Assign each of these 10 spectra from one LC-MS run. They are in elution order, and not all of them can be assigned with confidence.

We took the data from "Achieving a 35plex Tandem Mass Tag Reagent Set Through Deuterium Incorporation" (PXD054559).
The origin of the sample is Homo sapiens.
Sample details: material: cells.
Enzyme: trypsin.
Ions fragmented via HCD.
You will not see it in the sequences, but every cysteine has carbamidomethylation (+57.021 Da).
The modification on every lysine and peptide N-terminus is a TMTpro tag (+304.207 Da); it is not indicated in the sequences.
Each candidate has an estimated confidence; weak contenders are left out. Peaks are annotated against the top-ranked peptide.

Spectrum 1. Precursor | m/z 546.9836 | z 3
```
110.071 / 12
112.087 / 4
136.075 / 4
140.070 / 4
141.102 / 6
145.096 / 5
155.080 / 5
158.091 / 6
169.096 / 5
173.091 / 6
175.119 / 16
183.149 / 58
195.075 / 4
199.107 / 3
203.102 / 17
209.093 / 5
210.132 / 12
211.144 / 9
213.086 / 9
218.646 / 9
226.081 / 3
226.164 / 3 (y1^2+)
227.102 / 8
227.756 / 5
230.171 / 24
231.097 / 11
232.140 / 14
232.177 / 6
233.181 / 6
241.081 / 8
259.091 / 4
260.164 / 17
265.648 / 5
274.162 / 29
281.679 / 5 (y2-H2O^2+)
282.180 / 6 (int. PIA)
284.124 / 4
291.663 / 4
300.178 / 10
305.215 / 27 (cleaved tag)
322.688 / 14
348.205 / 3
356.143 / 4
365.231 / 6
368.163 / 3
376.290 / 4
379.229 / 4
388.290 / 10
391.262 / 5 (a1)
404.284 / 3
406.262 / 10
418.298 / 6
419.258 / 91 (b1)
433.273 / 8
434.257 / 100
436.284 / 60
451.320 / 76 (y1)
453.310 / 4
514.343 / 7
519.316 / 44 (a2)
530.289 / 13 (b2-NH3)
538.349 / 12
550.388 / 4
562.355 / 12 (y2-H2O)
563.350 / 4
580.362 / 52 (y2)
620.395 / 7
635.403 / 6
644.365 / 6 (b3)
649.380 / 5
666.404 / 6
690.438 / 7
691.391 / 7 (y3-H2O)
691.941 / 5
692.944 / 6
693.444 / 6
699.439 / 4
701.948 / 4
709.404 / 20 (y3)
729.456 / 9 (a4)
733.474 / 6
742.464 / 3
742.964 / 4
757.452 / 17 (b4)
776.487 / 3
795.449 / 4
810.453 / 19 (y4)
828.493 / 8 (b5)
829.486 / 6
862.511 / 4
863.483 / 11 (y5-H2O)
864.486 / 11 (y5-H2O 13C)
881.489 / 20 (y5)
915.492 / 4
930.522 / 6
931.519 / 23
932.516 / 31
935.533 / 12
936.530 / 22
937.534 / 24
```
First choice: NQPIATEEK isolated at M+1 [99%]
Modified residues: only the fixed ones | Calculated monoisotopic mass: 1636.9281 Da | Share of listed intensity explained: 36% | Source protein: Histone-lysine N-methyltransferase, H3 lysine-36 specific (NSD1, Q96L73)

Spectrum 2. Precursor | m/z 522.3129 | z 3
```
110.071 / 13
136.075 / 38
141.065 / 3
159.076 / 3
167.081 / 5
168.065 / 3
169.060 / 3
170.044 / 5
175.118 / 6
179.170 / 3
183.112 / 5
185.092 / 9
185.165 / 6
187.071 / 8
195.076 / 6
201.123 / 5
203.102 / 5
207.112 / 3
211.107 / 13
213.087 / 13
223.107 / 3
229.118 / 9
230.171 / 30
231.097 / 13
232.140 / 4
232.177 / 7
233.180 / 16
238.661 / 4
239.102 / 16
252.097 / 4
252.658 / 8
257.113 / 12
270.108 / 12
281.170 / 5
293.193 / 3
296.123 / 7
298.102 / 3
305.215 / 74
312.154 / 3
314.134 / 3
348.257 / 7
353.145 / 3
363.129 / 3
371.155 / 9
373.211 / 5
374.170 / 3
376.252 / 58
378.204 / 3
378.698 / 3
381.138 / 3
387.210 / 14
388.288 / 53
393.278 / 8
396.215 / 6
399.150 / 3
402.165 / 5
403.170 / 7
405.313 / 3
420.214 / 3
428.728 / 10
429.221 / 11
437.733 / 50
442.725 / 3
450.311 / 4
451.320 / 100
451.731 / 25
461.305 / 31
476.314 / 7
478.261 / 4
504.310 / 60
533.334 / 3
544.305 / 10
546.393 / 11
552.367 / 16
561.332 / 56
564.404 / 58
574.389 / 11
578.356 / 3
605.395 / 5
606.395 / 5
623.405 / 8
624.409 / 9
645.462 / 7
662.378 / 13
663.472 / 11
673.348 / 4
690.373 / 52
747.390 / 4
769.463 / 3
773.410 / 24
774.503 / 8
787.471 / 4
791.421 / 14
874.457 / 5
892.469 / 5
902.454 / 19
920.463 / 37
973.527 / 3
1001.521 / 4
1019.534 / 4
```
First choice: no peptide assigned

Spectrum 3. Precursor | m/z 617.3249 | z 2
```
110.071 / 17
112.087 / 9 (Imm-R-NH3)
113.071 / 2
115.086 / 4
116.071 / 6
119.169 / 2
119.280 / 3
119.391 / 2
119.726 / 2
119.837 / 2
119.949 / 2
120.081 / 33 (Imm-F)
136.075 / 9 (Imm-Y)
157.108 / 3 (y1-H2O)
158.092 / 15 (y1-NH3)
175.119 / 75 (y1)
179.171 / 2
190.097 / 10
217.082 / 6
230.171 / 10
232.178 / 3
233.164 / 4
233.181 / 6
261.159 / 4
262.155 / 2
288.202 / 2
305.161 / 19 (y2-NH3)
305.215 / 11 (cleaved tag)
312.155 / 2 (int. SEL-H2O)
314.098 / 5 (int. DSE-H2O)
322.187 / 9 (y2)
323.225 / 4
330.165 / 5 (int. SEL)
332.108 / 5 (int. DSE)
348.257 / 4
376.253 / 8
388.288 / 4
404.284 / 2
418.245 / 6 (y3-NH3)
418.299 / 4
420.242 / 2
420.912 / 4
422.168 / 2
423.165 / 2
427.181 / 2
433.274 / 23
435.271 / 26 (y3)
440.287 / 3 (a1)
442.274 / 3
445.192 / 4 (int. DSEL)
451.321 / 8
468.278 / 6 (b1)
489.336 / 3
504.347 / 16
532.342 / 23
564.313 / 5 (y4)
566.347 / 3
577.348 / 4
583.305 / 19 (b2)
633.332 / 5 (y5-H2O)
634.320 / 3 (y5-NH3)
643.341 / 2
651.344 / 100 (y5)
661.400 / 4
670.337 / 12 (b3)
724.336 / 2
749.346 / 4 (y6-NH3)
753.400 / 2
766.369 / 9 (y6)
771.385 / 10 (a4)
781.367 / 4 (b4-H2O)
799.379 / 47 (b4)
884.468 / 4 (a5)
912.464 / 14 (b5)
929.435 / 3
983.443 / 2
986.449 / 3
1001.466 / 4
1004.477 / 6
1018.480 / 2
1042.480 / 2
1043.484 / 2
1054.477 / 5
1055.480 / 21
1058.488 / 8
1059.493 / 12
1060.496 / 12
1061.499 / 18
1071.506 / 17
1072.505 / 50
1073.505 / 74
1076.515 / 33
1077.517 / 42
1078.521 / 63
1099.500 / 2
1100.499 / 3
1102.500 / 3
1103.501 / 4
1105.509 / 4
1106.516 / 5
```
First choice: YDSELFR [99%]
Modified residues: only the fixed ones | Calculated monoisotopic mass: 1232.6362 Da | Share of listed intensity explained: 44% | Source protein: DNA replication licensing factor MCM2 (MCM2, P49736)

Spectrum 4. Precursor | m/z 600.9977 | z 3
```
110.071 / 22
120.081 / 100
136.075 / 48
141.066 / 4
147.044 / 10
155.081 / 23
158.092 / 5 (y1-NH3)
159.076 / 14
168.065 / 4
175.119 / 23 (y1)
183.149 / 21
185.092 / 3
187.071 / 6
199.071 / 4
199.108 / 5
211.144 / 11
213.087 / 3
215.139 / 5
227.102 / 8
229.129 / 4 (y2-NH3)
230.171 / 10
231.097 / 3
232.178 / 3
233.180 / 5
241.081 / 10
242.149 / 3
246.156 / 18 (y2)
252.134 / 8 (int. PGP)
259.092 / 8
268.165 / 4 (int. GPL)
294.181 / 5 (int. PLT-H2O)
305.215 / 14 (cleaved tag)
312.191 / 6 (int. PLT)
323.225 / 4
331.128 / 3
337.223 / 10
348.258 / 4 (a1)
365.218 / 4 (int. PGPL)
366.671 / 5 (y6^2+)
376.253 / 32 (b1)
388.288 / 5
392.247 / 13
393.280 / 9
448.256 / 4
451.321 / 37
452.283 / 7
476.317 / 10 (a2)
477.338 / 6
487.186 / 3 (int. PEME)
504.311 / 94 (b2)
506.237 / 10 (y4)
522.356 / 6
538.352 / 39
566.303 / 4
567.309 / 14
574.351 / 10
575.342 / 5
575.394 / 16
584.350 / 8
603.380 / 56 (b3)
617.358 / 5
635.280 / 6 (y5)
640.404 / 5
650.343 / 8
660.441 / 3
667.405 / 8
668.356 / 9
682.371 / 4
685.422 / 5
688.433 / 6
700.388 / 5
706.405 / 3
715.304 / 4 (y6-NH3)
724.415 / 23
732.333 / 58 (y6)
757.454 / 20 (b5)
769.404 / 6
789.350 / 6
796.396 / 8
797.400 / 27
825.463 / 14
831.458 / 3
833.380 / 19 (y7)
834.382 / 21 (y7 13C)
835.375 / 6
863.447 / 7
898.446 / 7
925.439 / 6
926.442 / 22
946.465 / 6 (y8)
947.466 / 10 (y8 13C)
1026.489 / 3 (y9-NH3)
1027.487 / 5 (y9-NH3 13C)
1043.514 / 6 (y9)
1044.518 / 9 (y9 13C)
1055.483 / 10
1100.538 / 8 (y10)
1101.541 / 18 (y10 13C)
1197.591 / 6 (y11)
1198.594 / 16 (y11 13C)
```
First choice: AQVPGPLTPEMEAR isolated at M+1 [99%]
Modified residues: only the fixed ones | Calculated monoisotopic mass: 1798.9572 Da | Share of listed intensity explained: 41% | Source protein: tRNA endonuclease ANKZF1 (ANKZF1, Q9H8Y5)

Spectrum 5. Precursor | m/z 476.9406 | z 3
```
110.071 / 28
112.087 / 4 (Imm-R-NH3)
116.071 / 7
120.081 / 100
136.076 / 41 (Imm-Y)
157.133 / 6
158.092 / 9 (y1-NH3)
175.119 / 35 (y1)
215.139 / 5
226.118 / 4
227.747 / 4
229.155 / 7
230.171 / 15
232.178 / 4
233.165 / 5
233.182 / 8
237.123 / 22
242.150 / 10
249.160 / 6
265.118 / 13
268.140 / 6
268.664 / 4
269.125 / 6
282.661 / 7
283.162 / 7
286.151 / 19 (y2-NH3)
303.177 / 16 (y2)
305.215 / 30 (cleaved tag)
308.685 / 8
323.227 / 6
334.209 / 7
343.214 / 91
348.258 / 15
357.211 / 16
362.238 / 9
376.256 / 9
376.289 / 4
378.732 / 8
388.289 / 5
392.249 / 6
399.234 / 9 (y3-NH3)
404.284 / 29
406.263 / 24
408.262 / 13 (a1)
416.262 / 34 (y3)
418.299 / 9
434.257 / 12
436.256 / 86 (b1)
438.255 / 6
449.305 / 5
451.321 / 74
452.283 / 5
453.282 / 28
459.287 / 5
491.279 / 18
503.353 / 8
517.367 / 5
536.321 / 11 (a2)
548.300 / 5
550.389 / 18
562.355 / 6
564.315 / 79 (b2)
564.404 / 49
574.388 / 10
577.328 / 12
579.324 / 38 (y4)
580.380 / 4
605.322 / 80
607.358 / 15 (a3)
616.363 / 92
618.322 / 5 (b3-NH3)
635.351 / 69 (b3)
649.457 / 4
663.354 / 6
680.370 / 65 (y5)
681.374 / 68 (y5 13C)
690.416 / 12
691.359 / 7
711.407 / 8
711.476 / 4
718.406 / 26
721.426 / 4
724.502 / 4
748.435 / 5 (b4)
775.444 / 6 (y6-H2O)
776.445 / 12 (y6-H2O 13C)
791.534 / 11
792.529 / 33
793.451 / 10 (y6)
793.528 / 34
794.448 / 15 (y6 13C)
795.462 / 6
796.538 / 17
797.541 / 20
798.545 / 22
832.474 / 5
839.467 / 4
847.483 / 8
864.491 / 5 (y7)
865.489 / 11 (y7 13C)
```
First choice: MQALTYLQR isolated at M+1 [99%]
Modified residues: only the fixed ones | Calculated monoisotopic mass: 1426.7927 Da | Share of listed intensity explained: 37% | Source protein: Golgi-specific brefeldin A-resistance guanine nucleotide exchange factor 1 (GBF1, Q92538)

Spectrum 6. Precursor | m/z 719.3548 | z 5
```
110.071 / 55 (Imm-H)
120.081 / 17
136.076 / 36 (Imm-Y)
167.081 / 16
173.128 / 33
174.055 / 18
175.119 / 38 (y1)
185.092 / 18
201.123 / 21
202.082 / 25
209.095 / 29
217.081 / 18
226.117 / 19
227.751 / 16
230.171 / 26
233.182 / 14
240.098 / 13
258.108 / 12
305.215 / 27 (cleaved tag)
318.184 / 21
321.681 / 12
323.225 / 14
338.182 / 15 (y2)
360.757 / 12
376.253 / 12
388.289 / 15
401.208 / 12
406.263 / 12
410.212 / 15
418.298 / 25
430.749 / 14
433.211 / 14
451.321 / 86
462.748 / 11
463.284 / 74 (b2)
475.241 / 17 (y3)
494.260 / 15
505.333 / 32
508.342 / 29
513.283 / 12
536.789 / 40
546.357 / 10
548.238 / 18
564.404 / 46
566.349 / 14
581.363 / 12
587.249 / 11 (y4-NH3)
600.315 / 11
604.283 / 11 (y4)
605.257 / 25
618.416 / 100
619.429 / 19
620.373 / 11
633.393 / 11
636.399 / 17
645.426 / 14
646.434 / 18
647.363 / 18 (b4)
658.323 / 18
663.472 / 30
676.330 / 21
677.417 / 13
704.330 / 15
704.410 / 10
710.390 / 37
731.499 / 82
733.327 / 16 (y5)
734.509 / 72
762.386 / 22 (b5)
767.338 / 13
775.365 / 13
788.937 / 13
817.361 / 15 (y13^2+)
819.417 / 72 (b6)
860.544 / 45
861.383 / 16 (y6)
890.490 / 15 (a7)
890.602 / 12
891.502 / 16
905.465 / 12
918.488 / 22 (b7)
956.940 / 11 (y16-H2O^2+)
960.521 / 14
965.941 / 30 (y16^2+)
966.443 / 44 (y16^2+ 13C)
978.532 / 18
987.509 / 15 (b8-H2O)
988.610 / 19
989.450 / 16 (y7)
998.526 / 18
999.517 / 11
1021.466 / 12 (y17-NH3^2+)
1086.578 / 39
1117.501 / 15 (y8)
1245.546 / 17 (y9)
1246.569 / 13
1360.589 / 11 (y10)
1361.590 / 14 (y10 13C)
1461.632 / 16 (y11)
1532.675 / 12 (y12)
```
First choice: GTPSDGVSLSNLTQPSLTATDQQQQEEHYR isolated at M+1 [70%] / GTPSDGVSLSN(deam)LTQPSLTATDQQQQEEHYR [20%] / GTPSDGVSLSNLTQ(deam)PSLTATDQQQQEEHYR [5%]
Either deamidation, or the instrument picked a heavier isotope.
Source protein: Regulation of nuclear pre-mRNA domain-containing protein 2 (RPRD2, Q5VT52)

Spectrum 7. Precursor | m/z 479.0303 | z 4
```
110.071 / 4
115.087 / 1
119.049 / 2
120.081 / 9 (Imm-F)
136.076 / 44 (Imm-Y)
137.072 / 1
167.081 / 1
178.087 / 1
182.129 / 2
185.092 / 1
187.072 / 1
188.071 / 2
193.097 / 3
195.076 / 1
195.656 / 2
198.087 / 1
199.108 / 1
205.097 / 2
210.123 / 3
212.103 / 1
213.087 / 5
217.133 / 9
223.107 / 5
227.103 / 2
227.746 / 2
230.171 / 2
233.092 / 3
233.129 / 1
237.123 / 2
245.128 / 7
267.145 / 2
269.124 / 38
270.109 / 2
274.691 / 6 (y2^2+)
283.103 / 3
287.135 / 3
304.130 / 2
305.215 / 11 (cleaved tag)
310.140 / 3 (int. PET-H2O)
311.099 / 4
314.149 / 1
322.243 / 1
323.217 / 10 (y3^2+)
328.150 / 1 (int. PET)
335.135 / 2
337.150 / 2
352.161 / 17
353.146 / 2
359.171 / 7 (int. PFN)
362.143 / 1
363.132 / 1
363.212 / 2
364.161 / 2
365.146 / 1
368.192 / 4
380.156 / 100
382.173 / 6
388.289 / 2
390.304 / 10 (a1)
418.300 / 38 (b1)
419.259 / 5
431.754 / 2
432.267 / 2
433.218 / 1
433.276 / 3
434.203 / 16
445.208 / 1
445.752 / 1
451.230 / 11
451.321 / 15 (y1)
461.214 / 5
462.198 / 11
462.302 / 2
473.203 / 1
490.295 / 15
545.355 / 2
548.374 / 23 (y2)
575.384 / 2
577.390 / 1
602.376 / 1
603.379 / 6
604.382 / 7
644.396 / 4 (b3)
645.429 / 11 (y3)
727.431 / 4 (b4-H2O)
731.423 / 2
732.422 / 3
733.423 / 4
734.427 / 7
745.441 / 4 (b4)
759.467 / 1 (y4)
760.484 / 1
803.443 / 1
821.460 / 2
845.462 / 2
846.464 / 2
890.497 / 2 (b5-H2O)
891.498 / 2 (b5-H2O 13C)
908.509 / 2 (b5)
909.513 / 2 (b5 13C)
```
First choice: IPETYPFNPPK isolated at M+2 [99%]
Modified residues: only the fixed ones | Calculated monoisotopic mass: 1910.0799 Da | Share of listed intensity explained: 35% | Source protein: Ubiquitin-conjugating enzyme E2 K (UBE2K, P61086)

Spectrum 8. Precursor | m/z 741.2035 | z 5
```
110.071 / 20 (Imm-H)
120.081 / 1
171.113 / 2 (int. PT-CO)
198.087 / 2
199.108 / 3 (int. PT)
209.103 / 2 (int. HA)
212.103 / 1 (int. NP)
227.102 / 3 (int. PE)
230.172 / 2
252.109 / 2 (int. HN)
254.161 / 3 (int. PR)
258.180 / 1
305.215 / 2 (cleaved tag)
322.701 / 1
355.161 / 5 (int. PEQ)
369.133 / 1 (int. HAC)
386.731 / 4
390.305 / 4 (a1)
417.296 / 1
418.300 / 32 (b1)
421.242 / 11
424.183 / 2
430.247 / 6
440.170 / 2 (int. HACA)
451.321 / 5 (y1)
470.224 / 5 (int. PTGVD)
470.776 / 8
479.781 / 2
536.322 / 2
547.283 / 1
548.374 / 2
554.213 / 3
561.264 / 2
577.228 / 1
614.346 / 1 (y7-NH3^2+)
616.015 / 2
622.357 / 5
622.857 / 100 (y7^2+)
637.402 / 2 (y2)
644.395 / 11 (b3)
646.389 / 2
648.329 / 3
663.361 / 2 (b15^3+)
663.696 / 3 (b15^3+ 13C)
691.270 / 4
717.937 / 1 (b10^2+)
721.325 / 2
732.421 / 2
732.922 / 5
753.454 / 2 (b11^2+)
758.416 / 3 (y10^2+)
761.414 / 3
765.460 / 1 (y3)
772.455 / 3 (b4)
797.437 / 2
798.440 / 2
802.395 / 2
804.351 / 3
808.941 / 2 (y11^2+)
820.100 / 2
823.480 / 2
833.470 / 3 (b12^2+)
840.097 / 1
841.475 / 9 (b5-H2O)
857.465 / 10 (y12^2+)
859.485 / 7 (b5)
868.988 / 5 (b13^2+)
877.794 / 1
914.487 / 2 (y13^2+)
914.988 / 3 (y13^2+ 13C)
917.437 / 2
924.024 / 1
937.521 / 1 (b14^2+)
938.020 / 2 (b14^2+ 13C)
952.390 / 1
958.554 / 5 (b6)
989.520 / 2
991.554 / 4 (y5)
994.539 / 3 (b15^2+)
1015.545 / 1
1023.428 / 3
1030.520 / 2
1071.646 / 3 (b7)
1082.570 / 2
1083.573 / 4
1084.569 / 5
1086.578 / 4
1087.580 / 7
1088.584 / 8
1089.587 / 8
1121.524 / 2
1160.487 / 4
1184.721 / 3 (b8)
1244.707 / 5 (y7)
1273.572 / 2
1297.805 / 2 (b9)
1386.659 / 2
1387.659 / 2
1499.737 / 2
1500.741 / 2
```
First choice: IPEQSVLLLHACAHNPTGVDPRPEQWK isolated at M+1 [90%]
Modified residues: only the fixed ones | Calculated monoisotopic mass: 3699.9805 Da | Share of listed intensity explained: 64% | Source protein: Aspartate aminotransferase, mitochondrial (GOT2, P00505)

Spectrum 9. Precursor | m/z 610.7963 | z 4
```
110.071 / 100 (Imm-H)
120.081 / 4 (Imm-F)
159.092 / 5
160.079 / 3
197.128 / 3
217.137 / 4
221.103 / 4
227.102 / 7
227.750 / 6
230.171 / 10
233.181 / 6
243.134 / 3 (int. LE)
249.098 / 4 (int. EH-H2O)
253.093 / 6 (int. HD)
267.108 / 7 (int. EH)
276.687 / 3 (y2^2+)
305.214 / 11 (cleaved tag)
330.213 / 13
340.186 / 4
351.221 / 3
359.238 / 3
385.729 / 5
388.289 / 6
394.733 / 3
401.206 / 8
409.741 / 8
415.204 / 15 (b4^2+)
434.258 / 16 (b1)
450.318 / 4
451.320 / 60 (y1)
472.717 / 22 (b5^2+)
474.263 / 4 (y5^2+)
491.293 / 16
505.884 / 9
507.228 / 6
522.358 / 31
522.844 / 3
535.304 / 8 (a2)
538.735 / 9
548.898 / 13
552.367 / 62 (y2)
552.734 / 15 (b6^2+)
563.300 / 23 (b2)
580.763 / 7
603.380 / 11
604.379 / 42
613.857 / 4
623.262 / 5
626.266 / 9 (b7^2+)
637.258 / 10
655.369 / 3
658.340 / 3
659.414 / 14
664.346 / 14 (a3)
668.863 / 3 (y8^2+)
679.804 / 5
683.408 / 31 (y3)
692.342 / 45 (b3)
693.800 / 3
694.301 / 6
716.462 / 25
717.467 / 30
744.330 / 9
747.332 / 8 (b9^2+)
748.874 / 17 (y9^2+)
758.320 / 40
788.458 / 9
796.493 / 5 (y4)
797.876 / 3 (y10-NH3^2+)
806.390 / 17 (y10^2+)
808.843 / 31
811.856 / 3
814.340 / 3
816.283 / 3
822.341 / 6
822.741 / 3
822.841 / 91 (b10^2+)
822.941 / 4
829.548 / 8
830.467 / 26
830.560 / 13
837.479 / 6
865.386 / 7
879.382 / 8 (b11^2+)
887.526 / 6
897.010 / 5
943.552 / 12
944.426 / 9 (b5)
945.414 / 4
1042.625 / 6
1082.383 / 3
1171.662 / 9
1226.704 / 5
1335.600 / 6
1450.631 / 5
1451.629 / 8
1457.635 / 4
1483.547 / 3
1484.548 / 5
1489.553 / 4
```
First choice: EEEHDCFLEEIMTK + a sodium ion in place of a proton (+21.982 Da) (site open) [90%]
Source protein: Inosine-5'-monophosphate dehydrogenase 2 (IMPDH2, P12268)

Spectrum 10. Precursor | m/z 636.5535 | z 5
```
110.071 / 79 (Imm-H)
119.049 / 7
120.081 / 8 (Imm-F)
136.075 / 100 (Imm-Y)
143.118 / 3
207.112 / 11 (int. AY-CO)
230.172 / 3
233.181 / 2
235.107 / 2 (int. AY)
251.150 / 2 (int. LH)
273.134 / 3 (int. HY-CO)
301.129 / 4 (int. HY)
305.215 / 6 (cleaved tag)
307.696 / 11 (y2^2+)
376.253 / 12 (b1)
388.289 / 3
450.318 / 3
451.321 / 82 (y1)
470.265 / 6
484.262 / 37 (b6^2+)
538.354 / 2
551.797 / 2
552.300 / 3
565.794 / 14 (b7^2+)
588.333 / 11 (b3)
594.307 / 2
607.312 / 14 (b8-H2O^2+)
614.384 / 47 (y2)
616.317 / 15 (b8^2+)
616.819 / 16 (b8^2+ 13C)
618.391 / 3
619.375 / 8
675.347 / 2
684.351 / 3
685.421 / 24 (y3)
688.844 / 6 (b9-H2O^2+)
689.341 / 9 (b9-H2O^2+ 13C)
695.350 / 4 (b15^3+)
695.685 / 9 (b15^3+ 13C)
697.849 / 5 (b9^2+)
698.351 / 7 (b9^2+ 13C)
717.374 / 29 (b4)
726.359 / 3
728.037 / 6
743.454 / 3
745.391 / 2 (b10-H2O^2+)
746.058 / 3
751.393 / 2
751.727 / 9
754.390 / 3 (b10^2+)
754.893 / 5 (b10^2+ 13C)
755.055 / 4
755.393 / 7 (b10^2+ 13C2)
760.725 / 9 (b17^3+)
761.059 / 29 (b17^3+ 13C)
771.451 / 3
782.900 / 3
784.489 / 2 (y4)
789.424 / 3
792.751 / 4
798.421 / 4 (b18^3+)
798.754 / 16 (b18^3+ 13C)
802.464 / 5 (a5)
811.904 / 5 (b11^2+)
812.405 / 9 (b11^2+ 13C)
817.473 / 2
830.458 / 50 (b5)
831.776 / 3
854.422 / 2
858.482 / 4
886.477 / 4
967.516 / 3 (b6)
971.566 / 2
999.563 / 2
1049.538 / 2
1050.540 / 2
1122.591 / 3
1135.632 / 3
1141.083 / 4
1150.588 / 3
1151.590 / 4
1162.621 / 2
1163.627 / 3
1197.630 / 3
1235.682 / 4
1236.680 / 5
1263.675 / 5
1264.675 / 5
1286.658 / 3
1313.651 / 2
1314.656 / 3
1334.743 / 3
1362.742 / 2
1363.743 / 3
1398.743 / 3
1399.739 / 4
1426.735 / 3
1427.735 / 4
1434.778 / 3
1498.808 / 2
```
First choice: APDELHYTYLDTFGRPVIVAYK isolated at M+2 [99%]
Modified residues: only the fixed ones | Calculated monoisotopic mass: 3175.7203 Da | Share of listed intensity explained: 78% | Source protein: Dolichyl-diphosphooligosaccharide--protein glycosyltransferase subunit 1 (RPN1, P04843)